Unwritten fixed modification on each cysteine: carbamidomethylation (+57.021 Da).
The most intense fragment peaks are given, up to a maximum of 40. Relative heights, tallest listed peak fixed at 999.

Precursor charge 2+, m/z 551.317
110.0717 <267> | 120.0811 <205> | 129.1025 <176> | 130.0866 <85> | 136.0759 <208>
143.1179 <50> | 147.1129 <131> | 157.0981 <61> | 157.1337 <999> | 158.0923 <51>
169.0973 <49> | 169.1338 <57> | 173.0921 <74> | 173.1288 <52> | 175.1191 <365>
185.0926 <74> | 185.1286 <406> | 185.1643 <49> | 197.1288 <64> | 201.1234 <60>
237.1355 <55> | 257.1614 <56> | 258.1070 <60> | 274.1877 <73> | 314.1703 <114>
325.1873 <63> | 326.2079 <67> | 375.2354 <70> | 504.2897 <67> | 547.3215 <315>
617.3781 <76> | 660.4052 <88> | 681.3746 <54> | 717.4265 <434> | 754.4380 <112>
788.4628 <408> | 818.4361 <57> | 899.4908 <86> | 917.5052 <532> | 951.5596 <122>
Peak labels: y1 175.1191; y2 274.1877; y3 375.2354; y5 547.3215; y6 660.4052; y7 717.4265; y8 788.4628; y9 917.5052; b2 185.1286; b3 314.1703; y1-NH3 158.0923; y2-NH3 257.1614; y9-H2O 899.4908; a2 157.1337; int AT 173.0921; int TV-CO 173.1288; int TV 201.1234; int EAG 258.1070
Likeliest peptide: AIEAGLATTVR [almost certain]
Modified residues: none | Share of listed intensity explained: 66% | Bonds covered: 8 of 10 | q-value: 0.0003 | Measured neutral mass: 1100.619 Da

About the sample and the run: Species in the dataset: Spodoptera frugiperda and Trichoplusia ni. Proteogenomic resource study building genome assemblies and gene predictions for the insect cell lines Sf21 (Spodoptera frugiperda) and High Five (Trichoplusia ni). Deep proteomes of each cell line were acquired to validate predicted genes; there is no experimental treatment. Cleaved with trypsin. Processing: isotope clusters collapsed and converted to charge 1; other peaks left as measured.